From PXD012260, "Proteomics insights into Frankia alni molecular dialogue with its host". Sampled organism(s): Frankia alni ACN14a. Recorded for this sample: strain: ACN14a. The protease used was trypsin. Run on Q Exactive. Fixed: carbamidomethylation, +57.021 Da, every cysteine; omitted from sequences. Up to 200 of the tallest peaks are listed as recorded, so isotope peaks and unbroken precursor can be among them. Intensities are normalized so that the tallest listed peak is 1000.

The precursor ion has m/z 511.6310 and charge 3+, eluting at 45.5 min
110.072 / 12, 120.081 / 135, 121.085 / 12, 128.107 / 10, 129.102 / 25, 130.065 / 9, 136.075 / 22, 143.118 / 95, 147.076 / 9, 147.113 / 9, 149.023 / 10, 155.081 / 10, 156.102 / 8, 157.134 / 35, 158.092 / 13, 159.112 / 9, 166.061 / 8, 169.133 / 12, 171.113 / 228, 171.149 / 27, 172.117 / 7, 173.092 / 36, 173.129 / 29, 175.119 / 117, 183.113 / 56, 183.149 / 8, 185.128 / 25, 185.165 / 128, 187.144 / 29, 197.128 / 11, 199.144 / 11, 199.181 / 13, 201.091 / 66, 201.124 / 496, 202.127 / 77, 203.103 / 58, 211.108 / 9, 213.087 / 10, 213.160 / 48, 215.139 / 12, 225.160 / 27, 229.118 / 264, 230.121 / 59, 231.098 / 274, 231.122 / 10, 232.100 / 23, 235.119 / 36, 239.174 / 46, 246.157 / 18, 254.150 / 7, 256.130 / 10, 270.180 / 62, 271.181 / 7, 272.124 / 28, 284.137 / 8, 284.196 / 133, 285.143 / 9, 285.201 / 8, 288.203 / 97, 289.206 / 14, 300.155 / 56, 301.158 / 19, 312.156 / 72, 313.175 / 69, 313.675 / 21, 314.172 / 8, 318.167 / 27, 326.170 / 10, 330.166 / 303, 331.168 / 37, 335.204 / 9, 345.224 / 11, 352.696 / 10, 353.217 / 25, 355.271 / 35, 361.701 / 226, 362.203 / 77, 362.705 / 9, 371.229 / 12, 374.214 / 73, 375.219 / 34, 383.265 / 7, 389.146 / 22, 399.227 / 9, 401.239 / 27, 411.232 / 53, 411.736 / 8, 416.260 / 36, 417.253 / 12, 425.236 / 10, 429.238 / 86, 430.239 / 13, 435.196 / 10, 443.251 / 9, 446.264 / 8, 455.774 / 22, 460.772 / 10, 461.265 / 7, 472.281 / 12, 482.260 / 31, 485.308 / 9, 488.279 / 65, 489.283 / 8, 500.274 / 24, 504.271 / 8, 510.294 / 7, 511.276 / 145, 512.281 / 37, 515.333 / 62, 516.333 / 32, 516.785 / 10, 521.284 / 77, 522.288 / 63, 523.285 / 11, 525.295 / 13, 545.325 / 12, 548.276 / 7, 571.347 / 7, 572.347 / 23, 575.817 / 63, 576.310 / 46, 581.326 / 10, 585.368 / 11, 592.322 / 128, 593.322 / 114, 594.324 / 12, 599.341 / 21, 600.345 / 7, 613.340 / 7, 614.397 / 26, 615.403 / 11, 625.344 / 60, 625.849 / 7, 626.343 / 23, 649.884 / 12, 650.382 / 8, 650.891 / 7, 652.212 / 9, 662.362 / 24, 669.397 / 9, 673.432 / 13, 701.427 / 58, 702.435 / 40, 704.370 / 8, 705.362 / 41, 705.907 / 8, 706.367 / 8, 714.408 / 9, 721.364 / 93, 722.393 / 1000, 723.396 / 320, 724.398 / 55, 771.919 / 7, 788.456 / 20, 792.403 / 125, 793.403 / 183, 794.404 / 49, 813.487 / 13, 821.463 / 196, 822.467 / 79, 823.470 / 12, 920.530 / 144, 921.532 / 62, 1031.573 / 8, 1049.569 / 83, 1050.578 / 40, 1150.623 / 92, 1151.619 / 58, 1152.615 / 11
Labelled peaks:
ion	m/z
y1+	175.119
y2+	288.203
y3+	417.253
y4+	488.279
y5+	625.344
y5++	313.175
y6+	722.393
y6++	361.701
y7+	821.463
y7++	411.232
y8+	920.530
y8++	460.772
y9+	1049.569
y9++	525.295
y10+	1150.623
y10++	575.817
b2+	171.113
b3+	284.196
b4+	383.265
y1-NH3+	158.092
y6-NH3+	705.362
y6-H2O++	352.696
y9-H2O+	1031.573
y9-NH3++	516.785
a2+	143.118
a4+	355.271
int VP-CO	169.133
int VV-CO	171.149
int VT-CO	173.129
int VT-H2O	183.113
int LV-CO	185.165
int VP	197.128
int VV	199.144
int VT	201.124
int TE-CO	203.103
int TE-H2O	213.087
int LV	213.160
int TE	231.098
int PH	235.119
int GLV	270.180
int VTE-H2O	312.156
int AEL	314.172
int VTE	330.166
int GLVT	371.229
int VTEV	429.238
int PHAE	435.196
int LVTE	443.251
immonium H	110.072
b2+ isotope	172.117
int VT isotope	202.127
int TE isotope	232.100
int GLV isotope	271.181
b3+ isotope	285.201
y2+ isotope	289.206
y5++ isotope	313.675
int VTE isotope	331.168
y6++ isotope	362.203
y6++ 2nd isotope	362.705
y7++ isotope	411.736
int VTEV isotope	430.239
y4+ isotope	489.283
y5+ isotope	626.343
y6-NH3+ isotope	706.367
y6+ isotope	723.396
y6+ 2nd isotope	724.398
y7+ isotope	822.467
y7+ 2nd isotope	823.470
y8+ isotope	921.532
y9+ isotope	1050.578
y10+ isotope	1151.619
y10+ 2nd isotope	1152.615
Possible identities:
1. IGLVTEVVPHAELR | confident, 99%
Mods: none; Chemical formula: C69H117N19O20; Theoretical neutral mass: 1531.8722 Da; Mass error: -0.7 ppm; Explained intensity: 65%; Protein: Enoyl-CoA hydratase/isomerase (FRAAL1641, Q0RQ80); Location: 187-200; Protein's organism: Frankia alni; Order not shown by the fragments: I1-G2
Looks chimeric with: DLAEAFGAAR, 2+, precursor 510.76. Ions: b2+ 229.118, y2+ 246.157, b3+ 300.155, y4+ 374.214, y5+ 521.284, y6+ 592.322, y7+ 721.364, y8+ 792.403